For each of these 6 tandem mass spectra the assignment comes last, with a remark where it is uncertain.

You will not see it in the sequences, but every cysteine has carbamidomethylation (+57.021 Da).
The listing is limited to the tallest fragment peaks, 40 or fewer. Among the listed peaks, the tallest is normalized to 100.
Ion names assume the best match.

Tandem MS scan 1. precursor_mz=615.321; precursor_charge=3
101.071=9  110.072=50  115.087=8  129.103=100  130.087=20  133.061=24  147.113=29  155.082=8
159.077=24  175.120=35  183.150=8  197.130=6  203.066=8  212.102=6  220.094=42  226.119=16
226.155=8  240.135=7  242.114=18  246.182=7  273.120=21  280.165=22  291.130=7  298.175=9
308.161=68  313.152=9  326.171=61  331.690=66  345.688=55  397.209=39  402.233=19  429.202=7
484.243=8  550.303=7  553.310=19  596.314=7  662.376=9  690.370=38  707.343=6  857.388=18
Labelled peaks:
  110.072 immonium H
  129.103 y1-H2O
  130.087 y1-NH3
  147.113 y1
  240.135 b4-NH3^2
  345.688 b6^2
  402.233 b7^2
  429.202 y7^2
  553.310 b5
  662.376 a6
  690.370 b6
  857.388 y7
Top candidate: IREPGHIIAPCTNHTK [0.90]
Modifications: only the fixed ones
Elemental formula: C79H130N26O23S
Precursor neutral mass: 1842.941 Da

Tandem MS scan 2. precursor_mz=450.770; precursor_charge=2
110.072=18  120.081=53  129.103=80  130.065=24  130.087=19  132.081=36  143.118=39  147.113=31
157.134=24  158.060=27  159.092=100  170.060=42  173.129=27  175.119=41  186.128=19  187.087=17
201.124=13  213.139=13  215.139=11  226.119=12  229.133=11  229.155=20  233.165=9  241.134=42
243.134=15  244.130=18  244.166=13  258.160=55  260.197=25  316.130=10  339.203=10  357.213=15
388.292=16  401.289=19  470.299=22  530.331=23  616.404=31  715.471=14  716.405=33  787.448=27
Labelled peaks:
  157.134 a2
  159.092 immonium W
  175.119 y1
  401.289 y3
  530.331 y4
  716.405 y5
  787.448 y6
Top candidate: IAWEILR [0.99]
Modifications: none
Elemental formula: C43H69N11O10
Precursor neutral mass: 899.525 Da

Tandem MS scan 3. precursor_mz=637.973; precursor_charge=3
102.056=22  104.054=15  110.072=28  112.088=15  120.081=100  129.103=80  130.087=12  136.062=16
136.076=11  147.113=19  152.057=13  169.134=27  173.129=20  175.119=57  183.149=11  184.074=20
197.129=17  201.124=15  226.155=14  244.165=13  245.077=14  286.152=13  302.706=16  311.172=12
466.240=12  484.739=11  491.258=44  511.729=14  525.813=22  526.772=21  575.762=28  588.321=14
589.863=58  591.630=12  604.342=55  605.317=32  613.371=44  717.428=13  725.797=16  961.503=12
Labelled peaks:
  102.056 a1
  112.088 immonium R-NH3
  175.119 y1
  286.152 y2-NH3
  484.739 b9-H3PO4^2
  491.258 y4
  604.342 y5
  605.317 p-H3PO4^3
  717.428 y6
  961.503 y8
Top candidate: (ac)-SGKLDQS(ph)LDEILSTQR [0.65] / (ac)-S(ph)GKLDQSLDEILSTQR [0.25]
Too few site-determining ions to place the modification firmly.
Precursor neutral mass: 1910.897 Da

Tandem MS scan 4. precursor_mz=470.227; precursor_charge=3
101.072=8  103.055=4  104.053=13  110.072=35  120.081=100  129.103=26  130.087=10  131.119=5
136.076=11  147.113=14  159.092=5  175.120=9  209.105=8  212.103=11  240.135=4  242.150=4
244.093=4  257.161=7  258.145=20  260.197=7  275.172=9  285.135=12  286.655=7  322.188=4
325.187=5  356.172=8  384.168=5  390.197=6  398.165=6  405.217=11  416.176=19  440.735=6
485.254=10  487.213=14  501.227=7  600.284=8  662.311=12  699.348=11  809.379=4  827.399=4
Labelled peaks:
  101.072 immonium Q
  104.053 immonium M
  110.072 immonium H
  120.081 immonium F
  129.103 y1-H2O
  130.087 y1-NH3
  147.113 y1
  209.105 HA internal
  244.093 QD internal
  257.161 y2-H2O
  258.145 y2-NH3
  275.172 y2
  285.135 FH internal
  322.188 HAL internal
  356.172 FHA internal
  390.197 y3
  398.165 b3-H2O
  405.217 LFGS internal
  416.176 b3
  487.213 b4
  501.227 y4-NH3
  662.311 y6
  809.379 y7
Top candidate: MFHALFGSQDQK [0.99]
Modifications: none
Elemental formula: C63H93N17O18S
Precursor neutral mass: 1407.659 Da

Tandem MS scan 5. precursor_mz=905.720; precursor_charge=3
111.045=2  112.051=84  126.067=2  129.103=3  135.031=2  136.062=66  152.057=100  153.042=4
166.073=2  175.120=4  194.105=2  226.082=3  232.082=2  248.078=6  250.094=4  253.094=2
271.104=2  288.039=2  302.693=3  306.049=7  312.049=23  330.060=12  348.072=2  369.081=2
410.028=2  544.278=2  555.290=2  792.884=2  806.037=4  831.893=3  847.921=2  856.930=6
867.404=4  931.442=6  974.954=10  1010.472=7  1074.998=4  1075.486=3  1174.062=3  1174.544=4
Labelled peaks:
  175.120 y1
  271.104 b3-H3PO4
  369.081 b3
  555.290 y5
  831.893 y17^2
  867.404 y18^2
  931.442 y20^2
  974.954 y21^2
  1010.472 y22^2
  1074.998 y23^2
  1174.062 y25^2
Top candidate: NSS(ph)PTEASGAAGSTETTSGGSSRPGPER [0.65] / NS(ph)SPTEASGAAGSTETTSGGSSRPGPER [0.20]
Too few site-determining ions to place the modification firmly.
Precursor neutral mass: 2714.138 Da

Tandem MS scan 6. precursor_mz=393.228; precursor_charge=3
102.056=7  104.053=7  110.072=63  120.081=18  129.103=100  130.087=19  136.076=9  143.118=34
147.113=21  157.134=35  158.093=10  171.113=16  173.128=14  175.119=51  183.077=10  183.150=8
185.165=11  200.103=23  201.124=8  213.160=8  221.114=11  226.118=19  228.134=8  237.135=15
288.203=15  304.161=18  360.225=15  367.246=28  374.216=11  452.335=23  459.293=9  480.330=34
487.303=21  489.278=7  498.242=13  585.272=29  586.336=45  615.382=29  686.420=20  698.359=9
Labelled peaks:
  102.056 immonium E
  110.072 immonium H
  158.093 y1-NH3
  175.119 y1
  221.114 y3^2
  237.135 b2-NH3
  288.203 b5-H2O^2
  304.161 y2
  367.246 b3
  452.335 a4
  480.330 b4
  498.242 y4
  585.272 y5
  698.359 y6
Top candidate: RPILLSGHER [0.90]
Modifications: none
Elemental formula: C51H88N18O14
Precursor neutral mass: 1176.662 Da

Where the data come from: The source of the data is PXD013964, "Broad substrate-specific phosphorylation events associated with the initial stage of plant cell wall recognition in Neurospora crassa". The origin of the sample is Neurospora crassa. Protease used: trypsin. These spectra were measured on Q Exactive.